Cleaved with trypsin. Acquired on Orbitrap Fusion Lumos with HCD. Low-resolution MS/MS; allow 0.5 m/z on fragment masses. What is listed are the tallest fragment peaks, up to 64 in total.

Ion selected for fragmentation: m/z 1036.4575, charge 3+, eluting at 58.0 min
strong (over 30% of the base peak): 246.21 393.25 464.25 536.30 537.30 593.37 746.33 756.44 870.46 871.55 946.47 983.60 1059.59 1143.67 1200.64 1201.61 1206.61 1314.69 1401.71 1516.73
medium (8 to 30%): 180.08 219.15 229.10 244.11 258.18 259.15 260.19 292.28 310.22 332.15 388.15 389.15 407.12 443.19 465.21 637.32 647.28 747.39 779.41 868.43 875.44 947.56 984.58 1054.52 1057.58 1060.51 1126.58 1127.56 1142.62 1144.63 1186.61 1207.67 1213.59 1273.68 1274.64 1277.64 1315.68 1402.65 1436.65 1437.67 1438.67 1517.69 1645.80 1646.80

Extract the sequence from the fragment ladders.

With a charge of 3+, the precursor at m/z 1036.4575 amounts to 3106.351 Da as a neutral molecule.

With water plus a proton (19.018) as the starting point, the y ladder from the C-terminus reads:
y2 246.21: +227.19 = a mass that would fit A + R, or K/Q + V, or L/I + N
y3 393.25: +147.04 = F
y4 464.25: +71.00 = A
y5 593.37: +129.12 = E
y6 756.44: +163.07 = Y
y7 870.46: +114.02 = N
y8 983.60: +113.14 = L/I
y9 1143.67: +160.07 = C(+57.02)
y10 1200.64: +56.97 = G
y11 1314.69: +114.05 = N
y12 1401.71: +87.02 = S
y13 1516.73: +115.02 = D
y14 1645.80: +129.07 = E
Remaining mass between the last y ion and MH+: 1461.56 = residues not identified by this step

From the N-terminus, the b series, with one proton (1.007) as its origin:
b2 260.19: +259.18 = a mass that would fit C(+57.02) + V, or K/Q + M
b3 389.15: +128.96 = E
b5 647.28: +258.13 = a gap consistent with E + E
b6 746.33: +99.05 = V
b7 875.44: +129.11 = E
b8 946.47: +71.03 = A
b9 1059.59: +113.12 = L/I
b10 1206.61: +147.02 = a gap consistent with F, or M(+15.99)
b11 1277.64: +71.03 = A

Across the two ladders, b 1277.64 to the complement of y 1645.80: 184.93 = a mass that would fit A + N, or G + K/Q

Combined: <gap 259.18>E<gap 258.13>VEAL<gap 147.02>A<gap 184.93>EDSNGC[Carbamidomethyl]LNYEAF<gap 227.19>. These steps give only the mass of each gap. L = Leu or Ile.

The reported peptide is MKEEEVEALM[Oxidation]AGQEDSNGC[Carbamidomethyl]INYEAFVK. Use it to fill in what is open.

Gap 259.18 -> MK (259.135)
Gap 258.13 -> EE (258.085)
Gap 147.02 -> M[Oxidation] (147.035)
Gap 184.93 -> GQ (185.080)
Gap 227.19 -> VK (227.163)
The whole peptide comes to 3106.357 Da, against 3106.351 measured.

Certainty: 99%
Ions assigned: y(2) at 246.21, b(2) at 260.19, b(3) at 389.15, y(3) at 393.25, y(4) at 464.25, y(4) 13C at 465.21, y(5) at 593.37, b(5) at 647.28, b(6) at 746.33, b(6) 13C at 747.39, y(6) at 756.44, y(7) at 870.46, y(7) 13C at 871.55, b(7) at 875.44, b(8) at 946.47, b(8) 13C at 947.56, y(8) at 983.60, y(8) 13C at 984.58, b(9) at 1059.59, b(9) 13C at 1060.51, y(9)-NH3 at 1126.58, y(9) at 1143.67, y(9) 13C at 1144.63, y(10) at 1200.64, y(10) 13C at 1201.61, b(10) at 1206.61, b(10) 13C at 1207.67, b(11) at 1277.64, y(11) at 1314.69, y(11) 13C at 1315.68, y(12) at 1401.71, y(12) 13C at 1402.65, y(13) at 1516.73, y(13) 13C at 1517.69, y(14) at 1645.80, y(14) 13C at 1646.80